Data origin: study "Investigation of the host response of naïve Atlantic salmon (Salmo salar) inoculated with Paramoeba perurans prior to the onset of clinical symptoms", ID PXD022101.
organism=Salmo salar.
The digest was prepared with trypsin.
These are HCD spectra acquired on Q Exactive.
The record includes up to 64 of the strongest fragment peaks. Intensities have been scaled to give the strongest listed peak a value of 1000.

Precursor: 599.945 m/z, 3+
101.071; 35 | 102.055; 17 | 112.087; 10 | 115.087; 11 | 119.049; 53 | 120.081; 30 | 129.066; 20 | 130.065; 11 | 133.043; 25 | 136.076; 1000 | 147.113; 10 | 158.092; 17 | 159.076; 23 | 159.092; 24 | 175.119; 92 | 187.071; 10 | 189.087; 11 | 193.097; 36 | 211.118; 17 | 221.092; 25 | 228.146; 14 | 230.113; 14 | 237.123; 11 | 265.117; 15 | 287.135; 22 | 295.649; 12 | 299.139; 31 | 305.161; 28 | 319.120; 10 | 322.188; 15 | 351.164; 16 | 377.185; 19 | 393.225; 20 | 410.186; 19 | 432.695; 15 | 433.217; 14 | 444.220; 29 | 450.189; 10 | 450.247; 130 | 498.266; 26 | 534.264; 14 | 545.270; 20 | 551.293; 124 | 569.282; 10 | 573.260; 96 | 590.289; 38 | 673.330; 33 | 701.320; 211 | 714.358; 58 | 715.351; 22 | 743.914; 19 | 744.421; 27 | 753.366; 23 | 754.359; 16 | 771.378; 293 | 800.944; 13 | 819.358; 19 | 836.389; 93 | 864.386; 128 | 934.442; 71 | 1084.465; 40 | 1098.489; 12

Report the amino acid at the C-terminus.
Arginine, symbol R.

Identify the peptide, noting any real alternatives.
ARSEEQYYGYTGAFR
Assignment confidence: almost certain

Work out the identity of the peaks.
{"175.119": "y1", "322.188": "y2", "393.225": "y3", "450.247": "y4", "551.293": "y5", "714.358": "y6", "771.378": "y7", "934.442": "y8", "228.146": "b2", "158.092": "b3 2+", "444.220": "b4", "573.260": "b5", "287.135": "b5 2+", "701.320": "b6", "351.164": "b6 2+", "864.386": "b7", "432.695": "b7 2+", "1084.465": "b9", "305.161": "y2-NH3", "433.217": "y4-NH3", "534.264": "y5-NH3", "753.366": "y7-H2O", "754.359": "y7-NH3", "377.185": "y7-H2O 2+", "211.118": "b2-NH3", "545.270": "a5", "673.330": "a6", "836.389": "a7", "129.066": "GA internal", "159.076": "TG internal", "193.097": "YG-CO internal", "221.092": "YG internal", "230.113": "TGA internal", "237.123": "YT-CO internal", "265.117": "YT internal", "101.071": "imm Q", "102.055": "imm E", "112.087": "imm R-NH3", "120.081": "imm F", "136.076": "imm Y"}